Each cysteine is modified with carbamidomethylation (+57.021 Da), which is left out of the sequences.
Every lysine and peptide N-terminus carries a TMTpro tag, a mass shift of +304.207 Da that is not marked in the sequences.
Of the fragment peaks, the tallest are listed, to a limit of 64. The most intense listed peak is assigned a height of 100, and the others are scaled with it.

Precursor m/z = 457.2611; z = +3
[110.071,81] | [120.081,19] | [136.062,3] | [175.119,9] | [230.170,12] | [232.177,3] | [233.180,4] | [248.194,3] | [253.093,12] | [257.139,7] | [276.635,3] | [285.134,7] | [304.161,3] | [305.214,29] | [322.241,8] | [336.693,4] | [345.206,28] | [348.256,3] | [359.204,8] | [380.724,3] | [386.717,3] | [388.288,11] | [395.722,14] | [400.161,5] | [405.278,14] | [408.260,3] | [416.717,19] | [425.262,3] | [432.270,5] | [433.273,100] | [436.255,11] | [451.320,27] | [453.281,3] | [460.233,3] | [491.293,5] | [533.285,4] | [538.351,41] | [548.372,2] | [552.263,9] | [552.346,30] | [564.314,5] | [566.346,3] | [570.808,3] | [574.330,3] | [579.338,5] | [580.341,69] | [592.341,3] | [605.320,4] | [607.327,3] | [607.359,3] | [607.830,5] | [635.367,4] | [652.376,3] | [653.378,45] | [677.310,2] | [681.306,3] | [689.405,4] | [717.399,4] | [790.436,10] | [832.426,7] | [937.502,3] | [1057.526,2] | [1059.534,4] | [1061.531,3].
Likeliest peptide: AGFHSDK
Chance of being right: 0.95
Modifications: only the fixed ones; Elemental formula: C49[13C]14H98N12[15N]4O17; Calculated mass: 1368.7647 Da; Precursor mass error: -2.4 ppm; From protein: Inhibitor of Bruton tyrosine kinase (Ibtk, Q6ZPR6); Location: 1051-1057
Peak labels: 110.071 = Imm-H | 120.081 = Imm-F | 257.139 = internal FH-CO | 285.134 = internal FH | 305.214 = intact tag | 348.256 = a1 | 359.204 = b4 2+ | 386.717 = y4-H2O 2+ | 395.722 = y4 2+ | 405.278 = a2 | 433.273 = b2 | 451.320 = y1 | 460.233 = b6 2+ | 552.346 = a3 | 566.346 = y2 | 580.341 = b3 | 635.367 = y3-H2O | 653.378 = y3 | 689.405 = a4 | 717.399 = b4 | 790.436 = y4 | 937.502 = y5

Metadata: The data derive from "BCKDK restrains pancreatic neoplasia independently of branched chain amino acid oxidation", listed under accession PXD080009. Sample from Mus musculus. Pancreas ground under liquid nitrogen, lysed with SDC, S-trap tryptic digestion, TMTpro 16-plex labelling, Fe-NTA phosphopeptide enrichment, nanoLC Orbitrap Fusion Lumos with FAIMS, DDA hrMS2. Conditions of this sample: material: pancreas tissue; extract: phosphopeptide enrichment (Fe-NTA). The proteins had been digested by trypsin. Run on Orbitrap Fusion Lumos, fragmented with HCD.